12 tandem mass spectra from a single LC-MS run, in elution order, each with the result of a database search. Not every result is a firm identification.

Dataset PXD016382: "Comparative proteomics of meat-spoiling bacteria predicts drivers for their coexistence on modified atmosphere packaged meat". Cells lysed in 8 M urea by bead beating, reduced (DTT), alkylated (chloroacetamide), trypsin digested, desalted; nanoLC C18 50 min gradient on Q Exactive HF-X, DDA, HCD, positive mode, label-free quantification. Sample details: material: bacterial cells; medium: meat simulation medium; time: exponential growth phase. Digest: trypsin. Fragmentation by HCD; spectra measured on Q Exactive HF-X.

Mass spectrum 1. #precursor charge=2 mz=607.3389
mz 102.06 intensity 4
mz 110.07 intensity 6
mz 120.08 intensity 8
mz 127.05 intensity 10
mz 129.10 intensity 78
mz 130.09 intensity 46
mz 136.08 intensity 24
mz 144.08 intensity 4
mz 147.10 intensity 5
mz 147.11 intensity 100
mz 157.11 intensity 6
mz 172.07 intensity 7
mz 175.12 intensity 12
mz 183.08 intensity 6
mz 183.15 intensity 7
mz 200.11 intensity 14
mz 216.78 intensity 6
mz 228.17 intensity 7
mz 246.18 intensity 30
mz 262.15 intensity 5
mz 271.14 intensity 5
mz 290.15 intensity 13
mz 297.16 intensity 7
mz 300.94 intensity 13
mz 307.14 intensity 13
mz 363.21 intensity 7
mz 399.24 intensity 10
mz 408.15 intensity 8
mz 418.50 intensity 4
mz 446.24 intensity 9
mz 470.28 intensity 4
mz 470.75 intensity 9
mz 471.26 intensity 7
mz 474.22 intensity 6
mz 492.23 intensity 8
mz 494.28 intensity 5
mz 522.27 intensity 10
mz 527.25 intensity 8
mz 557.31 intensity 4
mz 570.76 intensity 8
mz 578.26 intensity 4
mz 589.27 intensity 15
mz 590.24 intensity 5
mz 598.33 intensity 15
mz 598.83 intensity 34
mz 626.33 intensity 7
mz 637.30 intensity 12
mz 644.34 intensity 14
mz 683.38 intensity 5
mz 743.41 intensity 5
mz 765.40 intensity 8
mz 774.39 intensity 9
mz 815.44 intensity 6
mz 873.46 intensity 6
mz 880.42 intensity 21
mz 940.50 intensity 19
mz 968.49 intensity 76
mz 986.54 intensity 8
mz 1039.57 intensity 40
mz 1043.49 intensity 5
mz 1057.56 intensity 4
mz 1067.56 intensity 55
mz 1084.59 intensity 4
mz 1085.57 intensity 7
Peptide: RLEASSVN(-nh3)GAVK
Conf.: 0.70
What each peak is: imm(E) (102.06) | y1-18 (129.10) | y1-17 (130.09) | y1 (147.11) | y2-18 (228.17) | y2 (246.18) | b7-18^2+ (363.21) | b3 (399.24) | b4 (470.28) | y5 (471.26) | b5 (557.31) | parent-18^2+ (598.33) | parent-17^2+ (598.83) | b6-18 (626.33) | b6 (644.34) | b7 (743.41) | y9 (815.44) | b9-17 (880.42) | a10 (940.50) | b10 (968.49) | y11-18 (1039.57) | y11 (1057.56) | b11 (1067.56)

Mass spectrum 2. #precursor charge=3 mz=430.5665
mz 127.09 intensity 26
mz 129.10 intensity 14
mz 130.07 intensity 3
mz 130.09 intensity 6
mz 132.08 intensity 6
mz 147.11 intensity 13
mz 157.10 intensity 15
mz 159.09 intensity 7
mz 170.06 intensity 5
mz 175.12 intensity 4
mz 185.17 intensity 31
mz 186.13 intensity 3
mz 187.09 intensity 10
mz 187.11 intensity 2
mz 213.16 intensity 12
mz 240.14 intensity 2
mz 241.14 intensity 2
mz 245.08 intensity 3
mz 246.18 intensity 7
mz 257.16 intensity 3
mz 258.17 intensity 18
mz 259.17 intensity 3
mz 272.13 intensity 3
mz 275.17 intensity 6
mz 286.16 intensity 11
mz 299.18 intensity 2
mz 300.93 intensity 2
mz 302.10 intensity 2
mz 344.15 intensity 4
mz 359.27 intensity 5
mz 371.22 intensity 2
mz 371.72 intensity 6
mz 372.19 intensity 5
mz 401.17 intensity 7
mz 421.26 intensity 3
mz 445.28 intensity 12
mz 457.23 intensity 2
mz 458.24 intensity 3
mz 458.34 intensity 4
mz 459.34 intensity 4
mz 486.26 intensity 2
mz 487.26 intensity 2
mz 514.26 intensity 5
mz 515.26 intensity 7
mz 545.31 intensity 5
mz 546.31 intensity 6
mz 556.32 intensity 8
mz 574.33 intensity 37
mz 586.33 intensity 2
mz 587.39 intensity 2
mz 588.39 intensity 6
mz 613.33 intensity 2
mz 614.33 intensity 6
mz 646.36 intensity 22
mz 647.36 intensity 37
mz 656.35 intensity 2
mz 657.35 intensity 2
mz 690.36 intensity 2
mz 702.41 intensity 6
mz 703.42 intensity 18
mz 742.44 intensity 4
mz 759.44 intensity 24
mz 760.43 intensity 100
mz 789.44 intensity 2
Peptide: no confident match

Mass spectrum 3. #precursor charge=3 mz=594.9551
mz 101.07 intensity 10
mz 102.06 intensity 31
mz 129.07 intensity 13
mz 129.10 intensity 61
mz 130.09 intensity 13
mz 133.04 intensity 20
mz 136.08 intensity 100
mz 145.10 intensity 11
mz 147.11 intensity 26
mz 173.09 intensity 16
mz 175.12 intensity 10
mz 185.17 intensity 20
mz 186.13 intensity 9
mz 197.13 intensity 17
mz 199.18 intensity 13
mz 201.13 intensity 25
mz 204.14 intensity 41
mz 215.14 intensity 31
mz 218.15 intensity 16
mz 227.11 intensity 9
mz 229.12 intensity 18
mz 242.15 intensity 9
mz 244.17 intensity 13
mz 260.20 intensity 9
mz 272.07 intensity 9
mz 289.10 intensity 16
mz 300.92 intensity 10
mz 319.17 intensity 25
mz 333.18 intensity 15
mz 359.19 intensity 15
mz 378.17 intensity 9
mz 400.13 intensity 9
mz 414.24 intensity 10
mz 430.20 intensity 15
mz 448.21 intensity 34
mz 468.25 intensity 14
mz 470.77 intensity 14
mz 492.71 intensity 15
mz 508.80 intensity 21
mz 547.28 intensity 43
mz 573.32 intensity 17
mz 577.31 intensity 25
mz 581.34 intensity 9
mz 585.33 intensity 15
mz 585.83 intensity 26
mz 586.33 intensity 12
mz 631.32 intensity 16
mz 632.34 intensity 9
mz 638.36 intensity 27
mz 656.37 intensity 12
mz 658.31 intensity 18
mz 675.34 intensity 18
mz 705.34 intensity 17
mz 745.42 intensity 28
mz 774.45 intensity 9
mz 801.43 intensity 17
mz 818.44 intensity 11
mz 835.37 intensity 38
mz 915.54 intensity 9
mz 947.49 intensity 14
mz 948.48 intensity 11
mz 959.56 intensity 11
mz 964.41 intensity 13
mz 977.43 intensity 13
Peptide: EIKDLGYEC(cam)QVEN(deam)GK
Conf.: 0.99
What each peak is: imm(Q) (101.07) | a1 (102.06) | y1-18 (129.10) | y1-17 (130.09) | imm(C(cam)) (133.04) | imm(Y) (136.08) | y1 (147.11) | y2-18 (186.13) | internal-DL-28 (201.13) | y2 (204.14) | a2 (215.14) | internal-DL (229.12) | internal-C(cam)Q (289.10) | y3 (319.17) | internal-KDLG (414.24) | y4-18 (430.20) | y4 (448.21) | b4-18 (468.25) | y5 (547.28) | b5-18 (581.34) | b6-18 (638.36) | b6 (656.37) | y6-17 (658.31) | y6 (675.34) | b7-18 (801.43) | y7 (835.37) | b8 (948.48) | y8 (964.41)

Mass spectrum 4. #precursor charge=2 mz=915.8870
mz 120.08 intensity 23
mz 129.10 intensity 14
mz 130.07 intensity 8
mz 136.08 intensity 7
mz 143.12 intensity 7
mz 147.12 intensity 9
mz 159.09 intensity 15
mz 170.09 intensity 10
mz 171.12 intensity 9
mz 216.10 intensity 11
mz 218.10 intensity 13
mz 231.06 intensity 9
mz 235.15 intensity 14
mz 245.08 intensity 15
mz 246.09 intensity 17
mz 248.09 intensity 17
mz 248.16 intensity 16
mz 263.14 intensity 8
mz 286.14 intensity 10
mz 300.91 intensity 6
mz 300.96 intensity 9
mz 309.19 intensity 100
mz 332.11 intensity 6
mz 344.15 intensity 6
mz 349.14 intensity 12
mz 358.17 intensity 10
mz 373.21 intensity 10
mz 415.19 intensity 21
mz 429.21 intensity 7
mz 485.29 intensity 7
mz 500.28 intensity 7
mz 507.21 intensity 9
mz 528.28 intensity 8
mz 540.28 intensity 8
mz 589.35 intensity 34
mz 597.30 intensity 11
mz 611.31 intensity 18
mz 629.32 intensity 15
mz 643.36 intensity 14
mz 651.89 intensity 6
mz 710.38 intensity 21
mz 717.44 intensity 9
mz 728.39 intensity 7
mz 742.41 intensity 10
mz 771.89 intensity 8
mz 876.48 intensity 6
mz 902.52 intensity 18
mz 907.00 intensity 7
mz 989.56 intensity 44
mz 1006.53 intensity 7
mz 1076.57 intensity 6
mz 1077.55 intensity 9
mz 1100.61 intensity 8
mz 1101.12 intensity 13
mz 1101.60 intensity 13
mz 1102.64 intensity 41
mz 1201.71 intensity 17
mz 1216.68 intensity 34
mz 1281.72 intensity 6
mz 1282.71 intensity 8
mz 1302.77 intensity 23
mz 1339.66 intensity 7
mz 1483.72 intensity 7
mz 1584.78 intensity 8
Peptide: VYEDVEDTTNEWTND selected as M+1
Conf.: 0.60
What each peak is: imm(Y) (136.08) | imm(W) (159.09) | y2-17 (231.06) | a2 (235.15) | y2 (248.09) | b2 (263.14) | y3-17 (332.11) | y3 (349.14) | b4 (507.21)

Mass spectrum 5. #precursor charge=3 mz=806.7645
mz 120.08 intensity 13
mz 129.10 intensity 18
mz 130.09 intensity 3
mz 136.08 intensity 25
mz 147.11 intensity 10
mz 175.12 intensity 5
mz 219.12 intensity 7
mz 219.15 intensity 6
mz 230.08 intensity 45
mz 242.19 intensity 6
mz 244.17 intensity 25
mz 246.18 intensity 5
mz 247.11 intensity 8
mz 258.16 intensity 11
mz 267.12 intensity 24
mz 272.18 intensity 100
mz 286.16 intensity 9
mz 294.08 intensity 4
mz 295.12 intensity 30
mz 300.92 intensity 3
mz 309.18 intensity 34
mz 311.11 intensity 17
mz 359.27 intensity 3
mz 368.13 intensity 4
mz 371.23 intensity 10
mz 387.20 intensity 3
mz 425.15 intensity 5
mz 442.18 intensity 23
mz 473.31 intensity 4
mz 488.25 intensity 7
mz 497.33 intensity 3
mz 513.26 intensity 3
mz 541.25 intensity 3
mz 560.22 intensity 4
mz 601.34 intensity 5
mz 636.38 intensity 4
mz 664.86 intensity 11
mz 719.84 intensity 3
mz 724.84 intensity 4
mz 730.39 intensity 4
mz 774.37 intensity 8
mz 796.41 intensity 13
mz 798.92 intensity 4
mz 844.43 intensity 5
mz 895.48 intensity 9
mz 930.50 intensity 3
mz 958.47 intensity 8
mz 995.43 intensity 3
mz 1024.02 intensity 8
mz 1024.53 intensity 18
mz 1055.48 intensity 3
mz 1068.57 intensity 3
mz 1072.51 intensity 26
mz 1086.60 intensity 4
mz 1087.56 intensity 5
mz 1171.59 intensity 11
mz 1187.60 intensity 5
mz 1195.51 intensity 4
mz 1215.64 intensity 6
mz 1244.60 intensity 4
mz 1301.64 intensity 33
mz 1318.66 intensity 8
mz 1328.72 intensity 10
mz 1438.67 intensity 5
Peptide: IKEPVIEGIPEGYTDNFRDPK selected as M+1
Conf.: 0.70
What each peak is: imm(F) (120.08) | y1-18 (129.10) | y1-17 (130.09) | imm(Y) (136.08) | y1 (147.11) | b2 (242.19) | y2 (244.17) | b3 (371.23) | y12^2+ (719.84) | y18^2+ (1024.02) | y18^2+ M+1 (1024.53) | b19^2+ (1087.56) | y12 (1438.67)

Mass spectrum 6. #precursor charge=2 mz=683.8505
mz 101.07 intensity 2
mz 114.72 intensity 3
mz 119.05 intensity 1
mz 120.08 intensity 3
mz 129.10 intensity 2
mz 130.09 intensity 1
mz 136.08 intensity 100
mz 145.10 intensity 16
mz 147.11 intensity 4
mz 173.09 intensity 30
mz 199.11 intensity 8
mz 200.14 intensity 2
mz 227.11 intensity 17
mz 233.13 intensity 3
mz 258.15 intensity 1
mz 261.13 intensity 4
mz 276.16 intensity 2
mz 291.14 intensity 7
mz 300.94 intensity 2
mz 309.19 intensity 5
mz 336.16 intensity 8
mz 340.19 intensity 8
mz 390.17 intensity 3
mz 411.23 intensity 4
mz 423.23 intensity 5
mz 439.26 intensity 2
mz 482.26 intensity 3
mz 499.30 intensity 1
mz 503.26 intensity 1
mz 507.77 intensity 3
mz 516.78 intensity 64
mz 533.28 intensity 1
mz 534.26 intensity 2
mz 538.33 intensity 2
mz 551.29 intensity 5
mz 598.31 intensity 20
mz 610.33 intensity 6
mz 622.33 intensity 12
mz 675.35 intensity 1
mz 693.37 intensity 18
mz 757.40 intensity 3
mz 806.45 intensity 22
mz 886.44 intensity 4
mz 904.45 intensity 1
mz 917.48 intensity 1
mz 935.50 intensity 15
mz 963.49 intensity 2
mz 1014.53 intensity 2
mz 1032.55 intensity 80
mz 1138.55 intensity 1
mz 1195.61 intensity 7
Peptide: TAC(cam)PELAAQFEK selected as M+2
Conf.: 0.90
What each peak is: imm(Q) (101.07) | imm(F) (120.08) | y1-18 (129.10) | y1-17 (130.09) | a2 (145.10) | y1 (147.11) | b2 (173.09) | internal-PE-28 (199.11) | internal-PE (227.11) | y2-18 (258.15) | y2 (276.16) | internal-PEL (340.19) | internal-PELA (411.23) | y3 (423.23) | y9-18^2+ (507.77) | y9^2+ (516.78) | y4-18 (533.28) | y4-17 (534.26) | y4 (551.29) | internal-PELAAQ (610.33) | y5 (622.33) | y6 (693.37) | y7 (806.45) | y8-18 (917.48) | y8 (935.50) | y9-18 (1014.53) | y9 (1032.55)

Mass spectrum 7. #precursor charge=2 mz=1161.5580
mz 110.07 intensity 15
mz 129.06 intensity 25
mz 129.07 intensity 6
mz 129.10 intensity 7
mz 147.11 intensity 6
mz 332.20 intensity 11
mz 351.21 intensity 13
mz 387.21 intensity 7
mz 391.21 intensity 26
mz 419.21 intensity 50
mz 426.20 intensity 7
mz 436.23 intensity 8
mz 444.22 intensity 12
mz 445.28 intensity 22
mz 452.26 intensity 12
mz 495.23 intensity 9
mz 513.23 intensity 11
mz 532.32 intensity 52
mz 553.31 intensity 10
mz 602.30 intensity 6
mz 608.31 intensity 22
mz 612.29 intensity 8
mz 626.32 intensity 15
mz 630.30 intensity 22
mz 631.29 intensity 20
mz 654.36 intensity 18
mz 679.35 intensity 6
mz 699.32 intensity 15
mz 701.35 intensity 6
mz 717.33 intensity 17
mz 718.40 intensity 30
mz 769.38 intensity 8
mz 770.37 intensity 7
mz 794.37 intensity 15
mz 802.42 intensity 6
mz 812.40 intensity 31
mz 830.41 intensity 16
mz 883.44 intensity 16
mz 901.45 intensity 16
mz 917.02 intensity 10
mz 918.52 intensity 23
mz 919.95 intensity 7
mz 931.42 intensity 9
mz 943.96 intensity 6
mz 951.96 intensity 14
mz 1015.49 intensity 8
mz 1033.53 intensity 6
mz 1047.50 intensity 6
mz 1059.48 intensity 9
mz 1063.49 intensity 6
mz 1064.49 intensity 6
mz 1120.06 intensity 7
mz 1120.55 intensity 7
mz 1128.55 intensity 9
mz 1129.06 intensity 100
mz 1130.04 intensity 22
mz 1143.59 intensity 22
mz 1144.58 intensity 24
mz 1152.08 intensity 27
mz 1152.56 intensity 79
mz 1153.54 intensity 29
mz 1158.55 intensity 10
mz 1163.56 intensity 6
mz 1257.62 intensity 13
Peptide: QGIHPDYHQ(deam)VVFMDTTTGFK
Conf.: 0.80
What each peak is: imm(H) (110.07) | y1-18 (129.10) | y1 (147.11) | y3 (351.21) | b4-17 (419.21) | b4 (436.23) | y4 (452.26) | y5 (553.31) | b6-17 (631.29) | y6 (654.36) | y7 (769.38) | b8-17 (931.42) | y9 (1047.50) | b9-18 (1059.48) | y10-18 (1128.55) | parent-18^2+ (1152.56) | b10-18 (1158.55) | b11-18 (1257.62)

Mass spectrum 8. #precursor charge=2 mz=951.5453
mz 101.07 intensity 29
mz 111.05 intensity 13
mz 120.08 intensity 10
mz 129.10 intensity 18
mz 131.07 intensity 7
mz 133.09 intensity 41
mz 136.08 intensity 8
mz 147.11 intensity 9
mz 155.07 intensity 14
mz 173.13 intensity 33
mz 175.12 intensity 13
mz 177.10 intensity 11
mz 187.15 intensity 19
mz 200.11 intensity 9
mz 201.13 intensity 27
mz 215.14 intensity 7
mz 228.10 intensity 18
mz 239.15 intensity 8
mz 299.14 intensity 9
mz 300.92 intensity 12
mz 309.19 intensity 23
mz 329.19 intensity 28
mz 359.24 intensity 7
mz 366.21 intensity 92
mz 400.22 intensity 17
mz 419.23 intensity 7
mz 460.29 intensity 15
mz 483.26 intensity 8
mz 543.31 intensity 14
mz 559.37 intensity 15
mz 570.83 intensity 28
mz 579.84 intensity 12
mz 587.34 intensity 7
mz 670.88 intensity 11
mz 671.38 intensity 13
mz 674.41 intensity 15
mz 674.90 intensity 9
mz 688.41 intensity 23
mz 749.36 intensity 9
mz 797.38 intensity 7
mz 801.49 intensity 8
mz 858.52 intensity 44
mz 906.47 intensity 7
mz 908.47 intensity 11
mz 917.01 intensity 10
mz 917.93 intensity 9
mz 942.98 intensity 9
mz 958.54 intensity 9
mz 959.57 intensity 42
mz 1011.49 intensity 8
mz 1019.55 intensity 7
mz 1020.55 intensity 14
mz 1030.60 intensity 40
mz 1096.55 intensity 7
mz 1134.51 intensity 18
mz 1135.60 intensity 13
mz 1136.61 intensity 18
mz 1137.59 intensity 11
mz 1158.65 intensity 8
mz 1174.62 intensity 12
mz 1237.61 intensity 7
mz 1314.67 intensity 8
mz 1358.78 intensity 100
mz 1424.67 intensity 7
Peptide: EAAIRSLQATGLEVTAIR selected as M+3
Conf.: 0.90
What each peak is: imm(Q) (101.07) | y1 (175.12) | internal-SLQ (329.19) | y3 (359.24) | internal-SLQA (400.22) | y4 (460.29) | y5 (559.37) | y11-18^2+ (570.83) | y11^2+ (579.84) | y13-18^2+ (670.88) | y6-17 (671.38) | y6 (688.41) | y7 (801.49) | y8 (858.52) | y9 (959.57) | y10 (1030.60) | y13 (1358.78)

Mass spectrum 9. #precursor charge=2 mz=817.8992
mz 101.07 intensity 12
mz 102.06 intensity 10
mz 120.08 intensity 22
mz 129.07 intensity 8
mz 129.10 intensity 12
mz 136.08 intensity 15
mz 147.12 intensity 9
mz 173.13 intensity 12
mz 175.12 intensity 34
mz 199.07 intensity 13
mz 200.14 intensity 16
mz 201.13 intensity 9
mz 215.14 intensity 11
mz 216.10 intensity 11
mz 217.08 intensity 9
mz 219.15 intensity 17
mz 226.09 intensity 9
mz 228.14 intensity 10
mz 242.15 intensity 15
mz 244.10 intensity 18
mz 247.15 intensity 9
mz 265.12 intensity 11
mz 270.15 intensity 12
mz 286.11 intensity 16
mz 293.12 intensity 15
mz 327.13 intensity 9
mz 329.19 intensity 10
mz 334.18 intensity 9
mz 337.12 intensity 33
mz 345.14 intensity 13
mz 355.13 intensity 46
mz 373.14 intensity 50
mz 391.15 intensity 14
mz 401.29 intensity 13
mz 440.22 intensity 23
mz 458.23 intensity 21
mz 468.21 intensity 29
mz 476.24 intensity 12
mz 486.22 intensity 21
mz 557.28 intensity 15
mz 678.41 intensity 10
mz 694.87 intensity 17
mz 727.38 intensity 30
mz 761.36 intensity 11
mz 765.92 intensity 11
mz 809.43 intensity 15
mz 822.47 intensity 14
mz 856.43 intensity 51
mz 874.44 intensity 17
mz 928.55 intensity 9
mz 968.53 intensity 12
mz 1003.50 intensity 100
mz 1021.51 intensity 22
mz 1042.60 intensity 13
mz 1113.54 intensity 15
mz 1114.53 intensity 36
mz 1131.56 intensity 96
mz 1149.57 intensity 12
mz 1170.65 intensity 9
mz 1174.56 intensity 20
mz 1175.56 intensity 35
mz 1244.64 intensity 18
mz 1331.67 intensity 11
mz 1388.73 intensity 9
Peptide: ESSSIQFEND(-h2o)DLLR
Conf.: 0.45
Next best: ESSSIQFENDD(-h2o)LLR, 0.45
What each peak is (first sequence): imm(Q) (101.07) | a1 (102.06) | imm(F) (120.08) | internal-SI-28 (173.13) | y1 (175.12) | b2-18 (199.07) | internal-SI (201.13) | internal-EN-28 (216.10) | b2 (217.08) | internal-EN-18 (226.09) | internal-IQ (242.15) | internal-EN (244.10) | b3-18 (286.11) | internal-SIQ (329.19) | b4-18 (373.14) | b4 (391.15) | y3 (401.29) | b5-18 (486.22) | y9-18^2+ (557.28) | y6 (727.38) | b7-18 (761.36) | y7 (856.43) | y8 (1003.50) | y9-18 (1113.54) | y9-17 (1114.53) | y9 (1131.56) | y10 (1244.64) | y11 (1331.67)

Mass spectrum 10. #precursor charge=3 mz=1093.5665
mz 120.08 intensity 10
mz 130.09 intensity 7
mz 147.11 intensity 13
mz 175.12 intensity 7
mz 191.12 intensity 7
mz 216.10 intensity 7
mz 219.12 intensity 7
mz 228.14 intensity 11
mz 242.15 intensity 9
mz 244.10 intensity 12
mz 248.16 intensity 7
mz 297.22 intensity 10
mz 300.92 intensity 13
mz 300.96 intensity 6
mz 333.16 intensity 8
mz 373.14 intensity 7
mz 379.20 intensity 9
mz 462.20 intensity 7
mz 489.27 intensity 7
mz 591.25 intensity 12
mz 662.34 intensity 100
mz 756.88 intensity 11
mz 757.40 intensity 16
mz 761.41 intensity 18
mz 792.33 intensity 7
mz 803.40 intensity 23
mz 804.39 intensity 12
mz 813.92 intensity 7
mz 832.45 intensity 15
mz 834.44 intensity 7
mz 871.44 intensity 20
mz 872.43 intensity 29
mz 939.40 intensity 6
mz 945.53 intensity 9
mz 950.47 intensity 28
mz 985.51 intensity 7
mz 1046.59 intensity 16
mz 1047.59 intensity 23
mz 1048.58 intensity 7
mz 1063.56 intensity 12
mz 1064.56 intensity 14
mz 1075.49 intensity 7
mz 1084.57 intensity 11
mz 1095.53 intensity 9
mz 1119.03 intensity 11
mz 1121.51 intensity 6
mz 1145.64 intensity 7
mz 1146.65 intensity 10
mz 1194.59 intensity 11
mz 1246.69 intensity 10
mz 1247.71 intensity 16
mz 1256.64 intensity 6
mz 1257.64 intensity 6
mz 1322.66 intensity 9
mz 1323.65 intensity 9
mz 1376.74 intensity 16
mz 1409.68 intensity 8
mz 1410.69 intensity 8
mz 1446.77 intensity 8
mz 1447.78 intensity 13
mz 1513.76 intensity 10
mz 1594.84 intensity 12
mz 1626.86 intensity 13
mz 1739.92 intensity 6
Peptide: MVGIILASHGEFAEGILQSGAMIFGEQENVK selected as M+3
Conf.: 0.65
Next best: MVGIILASHGEFAEGILQ(deam)SGAMIFGEQENVK selected as M+2, 0.25
What each peak is (first sequence): imm(F) (120.08) | y1-17 (130.09) | y1 (147.11) | y4 (489.27) | b15^2+ (756.88) | y7 (803.40) | y8 (950.47) | y9 (1063.56) | y9 M+1 (1064.56) | y20^2+ (1084.57) | y10 (1194.59) | b25-18^2+ (1256.64) | y12 (1322.66) | y12 M+1 (1323.65) | y13 (1409.68) | y13 M+1 (1410.69)

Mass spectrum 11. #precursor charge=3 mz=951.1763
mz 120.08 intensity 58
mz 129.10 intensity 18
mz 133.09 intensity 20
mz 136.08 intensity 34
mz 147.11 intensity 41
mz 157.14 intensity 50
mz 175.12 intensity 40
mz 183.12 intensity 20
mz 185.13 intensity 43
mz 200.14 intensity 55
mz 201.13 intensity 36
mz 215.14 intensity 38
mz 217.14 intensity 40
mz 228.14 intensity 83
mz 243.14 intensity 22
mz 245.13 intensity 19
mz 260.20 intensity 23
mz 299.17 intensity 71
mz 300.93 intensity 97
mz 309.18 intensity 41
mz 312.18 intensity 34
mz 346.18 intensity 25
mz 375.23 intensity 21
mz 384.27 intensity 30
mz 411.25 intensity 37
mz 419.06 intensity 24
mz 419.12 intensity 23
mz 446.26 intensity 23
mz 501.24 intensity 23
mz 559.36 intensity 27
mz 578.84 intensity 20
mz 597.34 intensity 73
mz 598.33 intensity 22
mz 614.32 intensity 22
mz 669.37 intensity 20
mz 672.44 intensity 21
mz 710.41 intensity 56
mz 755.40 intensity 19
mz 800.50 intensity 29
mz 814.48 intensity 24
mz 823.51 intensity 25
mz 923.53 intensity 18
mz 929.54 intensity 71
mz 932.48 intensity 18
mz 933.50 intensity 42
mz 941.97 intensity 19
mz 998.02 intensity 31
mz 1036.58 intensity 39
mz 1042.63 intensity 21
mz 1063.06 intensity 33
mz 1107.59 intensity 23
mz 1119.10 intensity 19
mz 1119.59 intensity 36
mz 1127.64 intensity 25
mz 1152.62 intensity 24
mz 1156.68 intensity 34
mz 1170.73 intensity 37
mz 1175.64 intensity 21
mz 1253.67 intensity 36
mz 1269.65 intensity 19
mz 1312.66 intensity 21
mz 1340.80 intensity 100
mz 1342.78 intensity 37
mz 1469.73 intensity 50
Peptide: INSGELLEAVQQVSETDDVIIWVHR selected as M+1
Conf.: 0.99
What each peak is: y1 (175.12) | a2 (200.14) | b2 (228.14) | y4^2+ (299.17) | y2 (312.18) | y3 (411.25) | b5 (501.24) | y4 (597.34) | b6 (614.32) | y5 (710.41) | y6 (823.51) | y17^2+ (998.02) | y19^2+ (1119.10) | y19^2+ M+1 (1119.59) | y9 (1152.62) | y20^2+ (1175.64) | y10 (1253.67) | y12 (1469.73)

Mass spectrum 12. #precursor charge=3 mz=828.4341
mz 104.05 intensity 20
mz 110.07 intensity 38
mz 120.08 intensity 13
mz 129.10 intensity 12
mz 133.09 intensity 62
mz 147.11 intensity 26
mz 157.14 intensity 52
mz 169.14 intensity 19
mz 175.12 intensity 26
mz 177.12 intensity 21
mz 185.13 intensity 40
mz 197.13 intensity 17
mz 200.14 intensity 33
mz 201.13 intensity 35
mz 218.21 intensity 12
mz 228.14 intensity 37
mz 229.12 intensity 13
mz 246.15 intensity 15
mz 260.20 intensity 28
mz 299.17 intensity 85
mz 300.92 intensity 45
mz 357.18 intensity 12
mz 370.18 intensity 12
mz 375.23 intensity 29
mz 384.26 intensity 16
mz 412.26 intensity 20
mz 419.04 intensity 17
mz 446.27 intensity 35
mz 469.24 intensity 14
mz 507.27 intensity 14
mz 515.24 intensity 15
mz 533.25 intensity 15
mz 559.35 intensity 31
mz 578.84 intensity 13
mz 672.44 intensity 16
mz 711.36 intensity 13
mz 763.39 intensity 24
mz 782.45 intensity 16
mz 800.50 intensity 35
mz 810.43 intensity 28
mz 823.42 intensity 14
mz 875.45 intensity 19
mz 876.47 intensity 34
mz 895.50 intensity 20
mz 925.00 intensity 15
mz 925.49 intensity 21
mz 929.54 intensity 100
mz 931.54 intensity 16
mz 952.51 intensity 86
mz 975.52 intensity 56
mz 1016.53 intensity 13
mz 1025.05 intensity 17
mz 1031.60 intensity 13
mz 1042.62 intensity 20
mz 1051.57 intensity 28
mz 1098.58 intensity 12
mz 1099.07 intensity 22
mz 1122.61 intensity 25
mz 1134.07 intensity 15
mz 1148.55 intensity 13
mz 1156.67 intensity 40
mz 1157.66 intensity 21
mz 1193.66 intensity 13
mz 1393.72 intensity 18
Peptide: GGTAM(ox)VTVEQVAEAAVGALENGVHR selected as M+1
Conf.: 0.99
What each peak is: imm(M) (104.05) | imm(H) (110.07) | y1 (175.12) | internal-AVG (228.14) | internal-QVA (299.17) | internal-VEQ (357.18) | b5-64 (370.18) | b6-18 (515.24) | b6 (533.25) | y6 (711.36) | y17^2+ (875.45) | y8 (895.50) | y18^2+ (925.00) | y9 (952.51) | y19^2+ (975.52) | y20-17^2+ (1016.53) | y20^2+ (1025.05) | y10 (1051.57) | y21^2+ (1098.58) | y11 (1122.61) | y22^2+ (1134.07) | y12 (1193.66) | y14 (1393.72)